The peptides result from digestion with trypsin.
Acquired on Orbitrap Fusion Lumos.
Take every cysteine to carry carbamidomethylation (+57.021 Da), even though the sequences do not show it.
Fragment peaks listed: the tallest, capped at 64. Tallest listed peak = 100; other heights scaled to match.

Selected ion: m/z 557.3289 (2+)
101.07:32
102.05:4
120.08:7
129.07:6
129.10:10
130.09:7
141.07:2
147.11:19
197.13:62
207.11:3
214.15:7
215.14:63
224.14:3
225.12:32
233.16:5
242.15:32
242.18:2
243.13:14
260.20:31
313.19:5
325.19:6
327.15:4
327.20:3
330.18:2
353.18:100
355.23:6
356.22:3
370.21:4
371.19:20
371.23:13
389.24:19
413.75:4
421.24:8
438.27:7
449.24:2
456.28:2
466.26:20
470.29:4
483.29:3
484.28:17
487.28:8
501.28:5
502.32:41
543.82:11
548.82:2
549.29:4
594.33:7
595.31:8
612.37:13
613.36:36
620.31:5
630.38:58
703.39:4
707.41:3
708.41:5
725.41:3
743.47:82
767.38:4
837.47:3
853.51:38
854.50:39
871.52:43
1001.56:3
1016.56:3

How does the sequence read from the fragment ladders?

For precursor m/z 557.3289 and charge 2+: neutral mass 1112.643 Da.

y ions read from the C-terminal end; the starting point is water plus a proton (19.018):
y1 147.11: +128.09 = K
y2 260.20: +113.09 = L/I
y3 389.24: +129.04 = E
y4 502.32: +113.08 = L/I
y5 630.38: +128.06 = Q
y6 743.47: +113.09 = L/I
y7 871.52: +128.05 = Q
Between the last y ion and the whole peptide (MH+): 242.13 = possibly E + L/I, or K + N (order not shown)

b-ion series, N-terminus onward, starting at 1.007 (a proton):
b2 243.13: +242.12 = possibly E + L/I, or K + N (order not shown)
b3 371.19: +128.06 = Q
b4 484.28: +113.09 = L/I
b6 725.41: +241.13 = possibly L/I + Q (order not shown)
Delta mass, final b ion to full peptide (MH+ minus water): 370.23 = an open gap

The steps fix {242.12}QLQLELK, where a mass stands for residues that they leave open. L is written for L/I.

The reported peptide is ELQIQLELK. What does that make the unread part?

Gap 242.12 -> EL (242.127)
Whole peptide: calculated 1112.644 Da, measured 1112.643.

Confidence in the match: secure
Ions assigned:
101.07 imm Q
102.05 a1+
129.10 y1-H2O+
130.09 y1-NH3+
147.11 y1+
214.15 int LQ-CO
215.14 a2+
225.12 b2-H2O+
242.15 int LQ
242.18 y2-H2O+
243.13 b2+
260.20 y2+
353.18 b3-H2O+
355.23 int LQI
356.22 int LEL
370.21 int QIQ
371.19 b3+
371.23 y3-H2O+
389.24 y3+
456.28 a4+
466.26 b4-H2O+
483.29 int LQIQ
484.28 b4+
502.32 y4+
548.82 precursor-NH3++
594.33 b5-H2O+
595.31 b5-NH3+
612.37 y5-H2O+
613.36 y5-NH3+
630.38 y5+
707.41 b6-H2O+
725.41 b6+
743.47 y6+
853.51 y7-H2O+
854.50 y7-NH3+
871.52 y7+